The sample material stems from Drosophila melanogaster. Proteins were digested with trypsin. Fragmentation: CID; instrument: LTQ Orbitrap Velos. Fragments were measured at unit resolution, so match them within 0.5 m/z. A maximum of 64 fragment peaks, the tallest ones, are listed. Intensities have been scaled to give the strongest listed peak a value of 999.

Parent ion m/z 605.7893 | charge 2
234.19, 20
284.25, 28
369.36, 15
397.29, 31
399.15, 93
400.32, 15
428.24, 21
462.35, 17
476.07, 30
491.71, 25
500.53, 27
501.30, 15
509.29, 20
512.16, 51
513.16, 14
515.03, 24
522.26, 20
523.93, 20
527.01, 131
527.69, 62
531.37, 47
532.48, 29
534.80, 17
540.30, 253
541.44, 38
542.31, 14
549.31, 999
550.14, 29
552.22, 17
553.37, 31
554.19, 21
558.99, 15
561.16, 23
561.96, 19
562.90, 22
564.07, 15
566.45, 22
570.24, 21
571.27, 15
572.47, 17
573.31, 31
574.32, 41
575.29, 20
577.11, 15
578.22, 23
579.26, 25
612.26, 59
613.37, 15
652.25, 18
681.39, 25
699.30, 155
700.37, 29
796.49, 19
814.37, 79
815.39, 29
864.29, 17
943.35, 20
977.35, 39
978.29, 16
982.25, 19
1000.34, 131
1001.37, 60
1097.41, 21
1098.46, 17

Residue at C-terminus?
K, that is, lysine.

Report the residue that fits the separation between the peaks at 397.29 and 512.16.
Delta = 114.87; match: aspartate (D) (residue mass 115.03).

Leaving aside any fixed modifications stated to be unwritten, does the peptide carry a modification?
No modifications to list.

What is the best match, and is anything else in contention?
LPGEDSPSGHSK (prob. 99%)

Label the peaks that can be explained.
- 234.19: y2
- 428.24: y4
- 612.26: y6
- 699.30: y7
- 814.37: y8
- 1000.34: y10
- 1097.41: y11
- 549.31: y11++
- 397.29: b4
- 512.16: b5
- 977.35: b10
- 540.30: y11-H2O++
- 399.15: y8-H2O++ or y8-NH3++
- 513.16: b5 isotope
- 613.37: y6 isotope
- 700.37: y7 isotope
- 815.39: y8 isotope
- 978.29: b10 isotope
- 1001.37: y10 isotope
- 1098.46: y11 isotope

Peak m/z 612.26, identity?
Ion y6 is the peak at m/z 612.26: the last 6 residues (PSGHSK), charge 1+.

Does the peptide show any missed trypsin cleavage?
None.

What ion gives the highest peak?
Ion: y11++. m/z: 549.31. Corresponds to the last 11 residues (PGEDSPSGHSK), charge 2+.